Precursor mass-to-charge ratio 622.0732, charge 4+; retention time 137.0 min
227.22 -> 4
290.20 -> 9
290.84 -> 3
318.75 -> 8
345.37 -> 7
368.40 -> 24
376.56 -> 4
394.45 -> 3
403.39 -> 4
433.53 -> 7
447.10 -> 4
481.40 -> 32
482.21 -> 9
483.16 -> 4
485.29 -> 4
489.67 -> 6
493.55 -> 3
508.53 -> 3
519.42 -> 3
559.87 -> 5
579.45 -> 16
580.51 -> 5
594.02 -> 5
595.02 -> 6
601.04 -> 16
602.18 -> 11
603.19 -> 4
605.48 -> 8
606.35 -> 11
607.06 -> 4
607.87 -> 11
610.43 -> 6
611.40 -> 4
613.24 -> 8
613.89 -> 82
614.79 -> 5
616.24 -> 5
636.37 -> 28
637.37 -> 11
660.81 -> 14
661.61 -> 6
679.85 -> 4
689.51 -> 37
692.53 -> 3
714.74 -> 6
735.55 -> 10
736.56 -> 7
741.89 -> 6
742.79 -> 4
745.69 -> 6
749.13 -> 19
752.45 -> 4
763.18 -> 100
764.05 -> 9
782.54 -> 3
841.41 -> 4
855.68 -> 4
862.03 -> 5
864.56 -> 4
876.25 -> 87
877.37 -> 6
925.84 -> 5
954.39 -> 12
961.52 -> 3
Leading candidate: [TMT6plex]-YDRLEIWDGFPEVGPHIGR
Match probability: 99%
Mods: a TMT 6/10/11-plex tag on the N-terminus
Precursor error: -4.7 ppm
Matched intensity: 50%
Backbone bonds with an ion: 7 of 18
Species: Mus musculus
Observed mass: 2484.264 Da
Identified fragments: 763.18 = b10^2, 876.25 = b12^2, 689.51 = b9^2, 481.40 = y9^2, 636.37 = y6, 368.40 = y7^2, 579.45 = y5, 954.39 = b14^2, 637.37 = y6 isotope, 735.55 = y7, 290.20 = y5^2, 345.37 = y3, 580.51 = y5 isotope, 864.56 = y8, 961.52 = y9

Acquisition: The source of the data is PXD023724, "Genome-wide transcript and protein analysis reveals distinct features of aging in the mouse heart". This sample is of Mus musculus origin. Cross-sectional aging study of hearts from genetically diverse Diversity Outbred mice at 6, 12 and 18 months of age, combining transcriptome and TMT proteome data to find age-related changes and genetic loci modulating them. Ten mice of mixed age and sex were labelled per TMT 10-plex batch, and each batch was fractionated. Sample conditions: strain: Diversity Outbred; material: heart; mixed in run: 10 mice of ages 6, 12 and 18 months, both sexes. Proteins were digested with trypsin. MS instrument: Orbitrap Fusion | fragmentation: CID. Expect fragment mass errors of up to 0.5 m/z.